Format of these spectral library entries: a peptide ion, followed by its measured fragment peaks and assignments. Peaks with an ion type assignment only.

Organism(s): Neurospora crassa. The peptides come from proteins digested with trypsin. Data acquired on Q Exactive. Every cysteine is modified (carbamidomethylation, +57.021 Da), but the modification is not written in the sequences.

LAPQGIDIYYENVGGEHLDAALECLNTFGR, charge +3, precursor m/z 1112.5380
101.072   154 (Imm-Q)
110.072   353 (Imm-H)
120.081   110 (Imm-F)
136.076   296 (Imm-Y)
157.134   220 (a2)
175.120   158 (y1)
185.129   162 (b2)
232.141   136 (y2)
283.141   1000 (int. PQG)
286.140   156 (int. GID)
379.205   203 (y3)
392.182   120 (int. DIY)
396.227   354 (int. PQGI)
414.199   88 (int. QGID)
439.265   139 (a5)
467.261   108 (b5)
480.255   138 (y4)
511.252   615 (int. PQGID)
594.308   179 (y5)
624.333   141 (int. PQGIDI)
707.378   129 (y6)
808.898   147 (y14++)
867.417   315 (y7)
930.424   87 (y17++)
996.459   375 (y8)
1036.989   103 (y19++)
1109.547   350 (y9)
1180.579   264 (y10)
1183.046   152 (y21++)
1251.617   411 (y11)
1264.589   158 (y22++)
1265.092   276 (y22++ iso1)
1366.646   496 (y12)
1378.614   126 (y24++)
1463.703   155 (y26++)
1479.733   250 (y13)
1616.778   166 (y14)
Assignment confidence: 0.99

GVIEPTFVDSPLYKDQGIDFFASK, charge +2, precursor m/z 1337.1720
120.082   456 (Imm-F)
129.103   832 (a2)
130.087   82 (y1-NH3)
147.113   239 (y1)
157.098   430 (b2)
171.113   219 (int. GI)
181.098   396 (int. PT-H2O)
183.150   62 (int. PL-CO)
199.109   436 (int. PT)
211.144   152 (int. PL)
215.140   171 (int. IE-CO)
216.135   234 (y2-H2O)
221.129   157 (int. TF-CO)
234.145   497 (y2)
243.135   604 (int. IE)
249.124   125 (int. TF)
263.104   69 (int. DF)
270.182   1000 (b3)
286.140   224 (int. GID)
292.165   127 (int. YK)
295.145   73 (int. FF)
305.183   573 (y3)
328.167   479 (int. PTF-H2O)
346.176   466 (int. PTF)
362.172   139 (int. FVD)
371.230   219 (a4)
399.224   215 (b4)
445.243   215 (int. PTFV)
452.250   464 (y4)
599.322   536 (y5)
714.346   340 (y6)
726.377   129 (b7-H2O)
744.382   61 (b7)
884.446   252 (y8)
995.477   168 (y9-NH3)
1012.500   155 (y9)
1127.519   245 (y10)
1138.068   73 (y20++)
1255.614   191 (y11)
1418.670   158 (y12)
1628.803   200 (y14)
Assignment confidence: 0.99

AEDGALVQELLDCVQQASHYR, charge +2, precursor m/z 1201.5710
136.076   142 (Imm-Y)
173.056   184 (int. DG)
175.120   452 (y1)
185.165   125 (int. LV-CO)
201.088   351 (b2)
213.161   169 (int. LV)
228.135   222 (int. VQ)
242.150   450 (int. GAL)
244.093   899 (int. DGA)
258.110   226 (int. QE)
316.113   189 (b3)
338.182   444 (y2)
341.220   282 (int. LVQ)
355.126   463 (b4-H2O)
357.178   754 (int. VQE)
373.137   279 (b4)
426.159   198 (b5-H2O)
444.173   662 (b5)
475.242   439 (y3)
529.264   404 (a6)
539.244   210 (b6-H2O)
557.259   575 (b6)
562.276   689 (y4)
633.311   627 (y5)
656.328   232 (b7)
761.371   561 (y6)
889.428   630 (y7)
913.417   153 (b9)
988.505   274 (y8)
1131.491   149 (y9-NH3)
1148.527   1000 (y9)
1263.558   981 (y10)
1376.640   678 (y11)
1489.725   446 (y12)
1618.781   398 (y13)
1729.803   296 (y14-NH3)
1746.821   425 (y14)
Assignment confidence: 0.99

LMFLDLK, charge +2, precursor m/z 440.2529
104.053   105 (Imm-M)
120.081   1000 (Imm-F)
129.103   372 (y1-H2O)
130.087   207 (y1-NH3)
147.113   404 (y1)
201.124   100 (int. LD-CO)
217.137   615 (a2)
229.118   64 (int. LD)
233.165   250 (int. FL-CO)
242.187   77 (y2-H2O)
245.133   114 (b2)
251.123   224 (int. MF-CO)
260.197   657 (y2)
261.161   202 (int. FL)
279.117   186 (int. MF)
357.215   18 (y3-H2O)
375.224   261 (y3)
376.187   692 (int. FLD)
392.199   34 (b3)
488.308   162 (y4)
507.228   151 (int. MFLD)
635.378   447 (y5)
766.419   126 (y6)
Assignment confidence: 0.99

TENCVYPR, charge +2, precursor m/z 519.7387
102.056   191 (Imm-E)
112.088   163 (Imm-R-NH3)
133.043   128 (Imm-C(cam))
136.076   277 (Imm-Y)
158.093   160 (y1-NH3)
175.120   844 (y1)
203.103   981 (a2)
231.098   389 (b2)
255.146   441 (y2-NH3)
272.173   575 (y2)
435.236   554 (y3)
534.306   468 (y4)
694.337   432 (y5)
791.351   220 (y6-NH3)
808.380   1000 (y6)
Assignment confidence: 0.99

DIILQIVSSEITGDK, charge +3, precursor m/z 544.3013
101.072   153 (Imm-Q)
102.056   68 (Imm-E)
129.103   261 (y1-H2O)
130.087   92 (y1-NH3)
147.077   37 (int. SS-CO)
147.113   220 (y1)
157.061   46 (int. SS-H2O)
175.072   40 (int. SS)
187.145   65 (int. IT-CO)
197.129   76 (int. IT-H2O)
199.181   155 (int. II-CO)
201.124   1000 (a2)
213.160   41 (int. IV)
214.155   74 (int. LQ-CO)
215.140   55 (int. IT)
217.082   52 (int. SE)
227.176   144 (int. II)
229.119   403 (b2)
242.150   278 (int. LQ)
262.140   67 (y2)
286.104   113 (int. SSE-H2O)
304.115   99 (int. SSE)
319.162   235 (y3)
342.204   429 (b3)
355.235   257 (int. ILQ)
417.199   39 (int. SSEI)
420.210   416 (y4)
455.287   180 (b4)
468.318   42 (int. IILQ)
533.294   196 (y5)
583.345   108 (b5)
644.329   39 (y6-H2O)
662.336   95 (y6)
696.430   55 (b6)
749.368   173 (y7)
836.401   502 (y8)
935.469   140 (y9)
1048.553   60 (y10)
Assignment confidence: 0.99